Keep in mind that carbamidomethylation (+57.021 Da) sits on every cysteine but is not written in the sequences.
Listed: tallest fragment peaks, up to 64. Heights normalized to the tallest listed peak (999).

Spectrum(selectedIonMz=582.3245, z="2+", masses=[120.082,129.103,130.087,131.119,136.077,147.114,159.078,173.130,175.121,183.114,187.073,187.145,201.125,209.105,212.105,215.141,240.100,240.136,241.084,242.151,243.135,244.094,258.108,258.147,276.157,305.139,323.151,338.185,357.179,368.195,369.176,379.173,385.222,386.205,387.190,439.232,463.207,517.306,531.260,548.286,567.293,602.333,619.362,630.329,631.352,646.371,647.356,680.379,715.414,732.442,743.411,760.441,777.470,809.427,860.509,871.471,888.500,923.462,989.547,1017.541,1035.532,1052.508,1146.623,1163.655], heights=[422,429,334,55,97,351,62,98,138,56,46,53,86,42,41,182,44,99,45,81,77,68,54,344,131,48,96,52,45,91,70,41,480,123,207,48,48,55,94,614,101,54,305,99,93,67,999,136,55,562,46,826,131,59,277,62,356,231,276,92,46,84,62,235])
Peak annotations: 147.11 is y1; 276.16 is y2; 517.31 is y4; 385.22 is b3; 548.29 is b4; 647.36 is b5; 760.44 is b6; 888.50 is b7; 1017.54 is b8; 129.10 is y1-H2O; 130.09 is y1-NH3; 258.15 is y2-H2O; 386.21 is y3-H2O; 387.19 is y3-NH3; 989.55 is y8-H2O; 368.20 is b3-NH3; 531.26 is b4-NH3; 630.33 is b5-NH3; 743.41 is b6-NH3; 871.47 is b7-NH3; 619.36 is a5; 732.44 is a6; 860.51 is a7; 1163.66 is precursor; 240.10 is int(QE-H2O); 242.15 is int(LQ); 258.11 is int(QE); 136.08 is immonium Y
Suggested sequence: RIDYVLQEK
Est. probability: 0.90
Other candidates: KYNQLQLEK (prob. 0.05)
Different peptides fit this precursor.
Mods: none
Molecular formula: C52H86N14O16
Monoisotopic mass: 1162.6346 Da
Intensity explained: 71%
Residues the ladder does not order: R1-D3

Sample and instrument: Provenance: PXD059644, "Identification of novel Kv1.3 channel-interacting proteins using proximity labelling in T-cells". Sample organism: Homo sapiens. Experimental condition: strain: Jurkat clone E6-1; material: cells; medium: RPMI-1640 with 10% FBS. Proteins were subjected to digestion with trypsin. The peptides were measured on Q Exactive. Multiply charged fragments may be listed at their singly charged m/z, since the data were charge-deconvoluted.